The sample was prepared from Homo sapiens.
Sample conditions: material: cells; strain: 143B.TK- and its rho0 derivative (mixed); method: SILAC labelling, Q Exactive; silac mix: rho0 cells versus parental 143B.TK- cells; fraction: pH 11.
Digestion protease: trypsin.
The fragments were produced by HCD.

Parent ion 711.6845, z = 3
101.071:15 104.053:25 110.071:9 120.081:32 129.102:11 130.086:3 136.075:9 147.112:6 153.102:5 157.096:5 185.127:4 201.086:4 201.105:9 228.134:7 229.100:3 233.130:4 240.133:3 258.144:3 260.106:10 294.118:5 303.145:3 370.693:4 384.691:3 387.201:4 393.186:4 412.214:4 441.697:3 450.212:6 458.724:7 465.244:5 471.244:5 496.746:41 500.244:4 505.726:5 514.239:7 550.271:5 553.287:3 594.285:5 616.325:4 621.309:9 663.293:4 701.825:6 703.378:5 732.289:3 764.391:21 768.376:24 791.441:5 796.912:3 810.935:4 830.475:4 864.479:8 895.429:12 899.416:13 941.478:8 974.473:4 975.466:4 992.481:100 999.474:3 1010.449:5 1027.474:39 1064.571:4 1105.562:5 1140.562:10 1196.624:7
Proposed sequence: LNHNAAFMQIPMGLEGNFK picked at isotope +1
Confidence: 90%
Mods: none
Calculated mass: 2131.0343 Da
Cleavages seen: 12 of 18
Taxon: Homo sapiens
Precursor neutral mass: 2132.032 Da (M+1 peak)
Order not fixed by the main ion series: L1-N2, H3-A5, G13-L14, G16-F18
Peak assignments:
| m/z | ion |
|---|---|
| 147.112 | y1 |
| 465.244 | y4 |
| 594.285 | y5 |
| 764.391 | y7 |
| 895.429 | y8 |
| 992.481 | y9 |
| 496.746 | y9 2+ |
| 1105.562 | y10 |
| 553.287 | y10 2+ |
| 228.134 | b2 |
| 550.271 | b5 |
| 621.309 | b6 |
| 768.376 | b7 |
| 384.691 | b7 2+ |
| 899.416 | b8 |
| 450.212 | b8 2+ |
| 1027.474 | b9 |
| 514.239 | b9 2+ |
| 1140.562 | b10 |
| 129.102 | y1-H2O |
| 130.086 | y1-NH3 |
| 974.473 | y9-H2O |
| 975.466 | y9-NH3 |
| 441.697 | b8-NH3 2+ |
| 1010.449 | b9-NH3 |
| 505.726 | b9-NH3 2+ |
| 999.474 | a9 |
| 201.105 | int. PM-CO |
| 229.100 | int. PM |
| 260.106 | int. MQ |
| 101.071 | Imm-Q |
| 104.053 | Imm-M |
| 110.071 | Imm-H |
| 120.081 | Imm-F |